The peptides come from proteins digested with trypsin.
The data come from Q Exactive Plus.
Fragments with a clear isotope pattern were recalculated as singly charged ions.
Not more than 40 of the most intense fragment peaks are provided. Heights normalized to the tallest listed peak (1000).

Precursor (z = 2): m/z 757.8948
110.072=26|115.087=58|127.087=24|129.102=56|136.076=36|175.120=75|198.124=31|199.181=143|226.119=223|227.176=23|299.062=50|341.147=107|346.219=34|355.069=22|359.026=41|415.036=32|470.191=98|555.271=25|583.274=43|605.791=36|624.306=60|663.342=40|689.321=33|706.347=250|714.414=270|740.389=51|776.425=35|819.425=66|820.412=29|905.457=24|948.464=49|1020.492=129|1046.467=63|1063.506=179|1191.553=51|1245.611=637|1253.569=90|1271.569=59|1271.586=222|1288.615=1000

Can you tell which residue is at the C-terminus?
That is arginine (R).

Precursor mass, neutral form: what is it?
1513.775 Da, calculated as (m/z − 1.00728) × 2.

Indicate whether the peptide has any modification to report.
Yes, the peptide has carbamylation on K12.

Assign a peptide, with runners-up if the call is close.
IIPQDELGSSEK(+43.01)R
Match confidence: 90%
Close rivals: none in contention

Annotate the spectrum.
- 175.120: y1
- 198.124: PQ-28 internal
- 199.181: a2
- 226.119: PQ internal
- 227.176: b2
- 341.147: PQD internal
- 346.219: y2
- 470.191: PQDE internal
- 583.274: PQDEL internal
- 689.321: y6-17
- 706.347: y6
- 819.425: y7
- 948.464: y8
- 1046.467: y9-17
- 1063.506: y9
- 1191.553: y10
- 1271.586: y11-17
- 1288.615: y11

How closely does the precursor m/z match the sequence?
Calculated m/z: 757.8941; error: +0.9 ppm.

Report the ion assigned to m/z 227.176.
The signal at m/z 227.176 corresponds to b2, namely the first 2 residues (II), charge 1+.